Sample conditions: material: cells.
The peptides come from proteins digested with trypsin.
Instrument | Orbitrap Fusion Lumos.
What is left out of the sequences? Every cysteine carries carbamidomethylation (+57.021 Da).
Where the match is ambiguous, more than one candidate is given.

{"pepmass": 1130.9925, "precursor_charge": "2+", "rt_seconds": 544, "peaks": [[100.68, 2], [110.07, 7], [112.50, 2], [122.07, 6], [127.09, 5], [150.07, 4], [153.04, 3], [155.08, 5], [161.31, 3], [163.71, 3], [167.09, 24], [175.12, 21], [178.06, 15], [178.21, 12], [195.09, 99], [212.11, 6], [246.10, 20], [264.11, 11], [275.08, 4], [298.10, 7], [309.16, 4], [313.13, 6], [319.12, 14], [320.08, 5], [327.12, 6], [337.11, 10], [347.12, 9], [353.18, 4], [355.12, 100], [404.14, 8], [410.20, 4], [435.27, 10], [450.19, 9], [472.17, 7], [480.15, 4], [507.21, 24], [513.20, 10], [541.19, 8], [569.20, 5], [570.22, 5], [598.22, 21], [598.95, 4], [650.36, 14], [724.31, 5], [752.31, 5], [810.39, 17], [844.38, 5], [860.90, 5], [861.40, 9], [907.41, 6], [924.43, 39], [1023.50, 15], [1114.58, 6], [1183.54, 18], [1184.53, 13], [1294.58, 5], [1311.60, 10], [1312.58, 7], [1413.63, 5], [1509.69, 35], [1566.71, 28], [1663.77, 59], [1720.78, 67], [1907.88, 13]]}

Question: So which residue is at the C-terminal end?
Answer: Residue: arginine (R).

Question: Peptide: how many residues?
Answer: Number of residues: 19.

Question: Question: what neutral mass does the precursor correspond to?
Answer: Neutral mass = 2 × (m/z − 1.00728) = 2259.970 Da.

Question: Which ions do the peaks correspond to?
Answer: {"110.07": "Imm-H", "127.09": "int(GP-28)", "155.08": "int(GP)", "167.09": "a2", "175.12": "y1", "195.09": "b2", "275.08": "int(NC)", "298.10": "int(HC)", "309.16": "int(GPGP)", "319.12": "int(CW-28)", "327.12": "a3", "337.11": "b3-18", "347.12": "int(CW)", "353.18": "int(PGPT)", "355.12": "b3", "404.14": "int(CWG)", "435.27": "y3", "513.20": "a4", "541.19": "b4", "598.22": "b5", "650.36": "y5", "810.39": "y6", "860.90": "y15^2+", "861.40": "y15^2+ 13C", "907.41": "y7-17", "924.43": "y7", "1023.50": "y8", "1311.60": "y10", "1509.69": "y12", "1566.71": "y13", "1663.77": "y14", "1720.78": "y15"}

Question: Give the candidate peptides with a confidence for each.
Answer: GHCWGPGPTQCVNCSQFLR (99%)

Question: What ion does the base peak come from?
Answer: The peak at m/z 355.12 is assigned to b3, which represents the first 3 residues (GHC), charge 1+.

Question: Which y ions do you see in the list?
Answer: y1, y3, y5, y6, y7, y8, y10, y12, y13, y14 and y15.

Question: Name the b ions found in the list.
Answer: b2, b3, b4 and b5.

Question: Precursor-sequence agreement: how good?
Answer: theoretical_mz=1130.9935; error=-0.9 ppm.